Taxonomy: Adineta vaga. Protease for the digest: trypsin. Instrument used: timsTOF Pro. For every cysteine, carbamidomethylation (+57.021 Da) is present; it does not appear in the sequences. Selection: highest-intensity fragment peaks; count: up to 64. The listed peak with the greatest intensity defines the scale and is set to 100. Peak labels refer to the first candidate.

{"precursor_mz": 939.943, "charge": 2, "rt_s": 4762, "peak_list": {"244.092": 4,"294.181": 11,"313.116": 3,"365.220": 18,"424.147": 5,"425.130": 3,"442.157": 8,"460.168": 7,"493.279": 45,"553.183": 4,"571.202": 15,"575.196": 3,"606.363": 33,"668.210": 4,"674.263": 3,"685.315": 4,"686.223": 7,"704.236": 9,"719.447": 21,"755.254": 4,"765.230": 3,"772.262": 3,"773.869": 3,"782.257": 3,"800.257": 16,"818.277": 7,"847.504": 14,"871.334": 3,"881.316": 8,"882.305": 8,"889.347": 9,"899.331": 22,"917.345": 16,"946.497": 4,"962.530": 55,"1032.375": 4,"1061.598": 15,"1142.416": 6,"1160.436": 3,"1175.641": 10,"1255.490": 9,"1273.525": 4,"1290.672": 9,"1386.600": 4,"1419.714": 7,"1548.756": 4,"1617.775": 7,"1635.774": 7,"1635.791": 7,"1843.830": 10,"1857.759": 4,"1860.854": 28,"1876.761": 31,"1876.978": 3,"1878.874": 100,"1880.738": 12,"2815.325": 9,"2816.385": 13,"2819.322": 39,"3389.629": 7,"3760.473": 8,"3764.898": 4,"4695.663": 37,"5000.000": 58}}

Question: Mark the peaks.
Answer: 294.181 y2, 365.220 y3, 493.279 y4, 606.363 y5, 719.447 y6, 847.504 y7, 962.530 y8, 1061.598 y9, 1175.641 y10, 1290.672 y11, 1419.714 y12, 1548.756 y13, 1635.791 y14, 244.092 b2, 460.168 b4, 704.236 b6, 818.277 b7, 917.345 b8, 1032.375 b9, 1160.436 b10, 1273.525 b11, 1386.600 b12, 1617.775 y14-H2O, 313.116 b3-H2O, 442.157 b4-H2O, 571.202 b5-H2O, 686.223 b6-H2O, 899.331 b8-H2O, 1142.416 b10-H2O, 1878.874 p

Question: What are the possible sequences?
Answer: ENSEEDNVDQLIQAFK (secure, 99%)

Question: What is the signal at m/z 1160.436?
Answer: The peak at m/z 1160.436 is b10: the first 10 residues (ENSEEDNVDQ), charge 1+.

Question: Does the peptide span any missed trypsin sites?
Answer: No, none.

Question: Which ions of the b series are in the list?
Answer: b2, b4, b6, b7, b8, b9, b10, b11 and b12.

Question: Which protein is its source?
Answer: Alpha actinin (EDS130_LOCUS19015, A0A815CIK1, Adineta ricciae), residues 840 to 855 (not unique: other genes encoding it, 1).